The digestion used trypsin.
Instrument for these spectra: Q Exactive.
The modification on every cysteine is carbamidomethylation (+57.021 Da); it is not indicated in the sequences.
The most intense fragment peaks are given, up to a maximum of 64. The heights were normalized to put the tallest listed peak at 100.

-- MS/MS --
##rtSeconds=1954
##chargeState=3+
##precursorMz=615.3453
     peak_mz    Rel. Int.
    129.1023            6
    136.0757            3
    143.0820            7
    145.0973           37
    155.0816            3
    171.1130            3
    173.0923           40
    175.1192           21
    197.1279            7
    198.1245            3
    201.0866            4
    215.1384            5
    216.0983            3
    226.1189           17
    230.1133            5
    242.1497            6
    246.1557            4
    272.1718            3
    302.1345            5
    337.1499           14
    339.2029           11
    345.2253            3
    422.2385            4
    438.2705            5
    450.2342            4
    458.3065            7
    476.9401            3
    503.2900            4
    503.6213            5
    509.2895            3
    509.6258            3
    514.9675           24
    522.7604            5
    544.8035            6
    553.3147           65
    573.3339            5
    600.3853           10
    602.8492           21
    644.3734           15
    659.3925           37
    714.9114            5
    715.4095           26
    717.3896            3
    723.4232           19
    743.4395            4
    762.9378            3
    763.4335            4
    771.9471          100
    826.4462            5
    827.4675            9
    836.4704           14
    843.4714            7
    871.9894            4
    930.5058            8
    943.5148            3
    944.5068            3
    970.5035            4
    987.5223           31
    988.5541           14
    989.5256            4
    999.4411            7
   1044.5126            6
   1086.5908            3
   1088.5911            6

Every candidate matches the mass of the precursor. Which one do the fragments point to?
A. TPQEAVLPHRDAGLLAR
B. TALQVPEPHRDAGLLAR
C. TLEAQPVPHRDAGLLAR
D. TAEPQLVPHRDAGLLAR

D, i.e. TAEPQLVPHRDAGLLAR. The matched b and y ions number 7 for A, 8 for B, 8 for C and 13 for D.

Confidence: 99%
What each peak is: 145.10 is a2, 155.08 is b2-H2O, 171.11 is internal-GL, 173.09 is b2, 175.12 is y1, 197.13 is internal-VP, 198.12 is internal-PQ-CO, 201.09 is internal-AE, 226.12 is internal-PQ, 246.16 is y2, 302.13 is b3, 339.20 is internal-PQL, 438.27 is internal-PQLV, 514.97 is y14³⁺, 544.80 is y10-NH3²⁺, 553.31 is y10²⁺, 600.39 is y6, 602.85 is y11²⁺, 659.39 is y12²⁺, 714.91 is y13-NH3²⁺, 715.41 is y7, 723.42 is y13²⁺, 762.94 is y14-H2O²⁺, 763.43 is y14-NH3²⁺, 771.95 is y14²⁺, 826.45 is b16-H2O²⁺, 827.47 is y15-H2O²⁺, 836.47 is y15²⁺, 871.99 is y16²⁺, 1088.59 is y10-NH3
Further peaks fit a co-eluting peptide: AAVGSQAADLVAR, charge 2, m/z 614.84; its peaks: 143.08 is b2, 242.15 is b3, 345.23 is y3, 458.31 is y4, 573.33 is y5, 644.37 is y6, 843.47 is y8, 930.51 is y9, 987.52 is y10, 1086.59 is y11